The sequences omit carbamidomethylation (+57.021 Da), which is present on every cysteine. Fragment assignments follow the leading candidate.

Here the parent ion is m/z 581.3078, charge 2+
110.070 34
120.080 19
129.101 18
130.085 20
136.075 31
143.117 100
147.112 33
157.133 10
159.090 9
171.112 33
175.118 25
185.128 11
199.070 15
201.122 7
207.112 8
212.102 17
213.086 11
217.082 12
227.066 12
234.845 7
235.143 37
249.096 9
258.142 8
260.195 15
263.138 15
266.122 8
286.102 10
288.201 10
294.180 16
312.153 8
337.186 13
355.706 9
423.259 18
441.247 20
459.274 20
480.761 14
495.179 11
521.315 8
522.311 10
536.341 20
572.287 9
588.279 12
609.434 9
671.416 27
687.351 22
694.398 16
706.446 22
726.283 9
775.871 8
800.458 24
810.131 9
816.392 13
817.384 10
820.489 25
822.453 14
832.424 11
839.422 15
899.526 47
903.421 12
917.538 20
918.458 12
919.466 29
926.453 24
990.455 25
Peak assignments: 147.11 y1 +K, 260.20 y2 +L, 423.26 y3 +Y, 536.34 y4 +L, 706.45 y6 +GI, 820.49 y7 +N, 917.54 y8 +P, 459.27 y8++, 129.10 y1-H2O, 130.09 y1-NH3, 227.07 b2-H2O, 495.18 b5-H2O, 217.08 a2, 136.08 Imm-Y
Best hit: EDPNGILYLK
Confidence: 0.99
PTMs: none; Formula: C53H84N12O17; Calculated monoisotopic mass: 1160.6077 Da; Mass error: -5.8 ppm; Intensity explained: 24%; Bond coverage: 7 of 9; Organism: Flavobacterium johnsoniae

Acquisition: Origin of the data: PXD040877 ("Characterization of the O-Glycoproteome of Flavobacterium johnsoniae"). Source organism: Flavobacterium johnsoniae UW101. Cleavage enzyme: trypsin. Spectra from Orbitrap Fusion Lumos.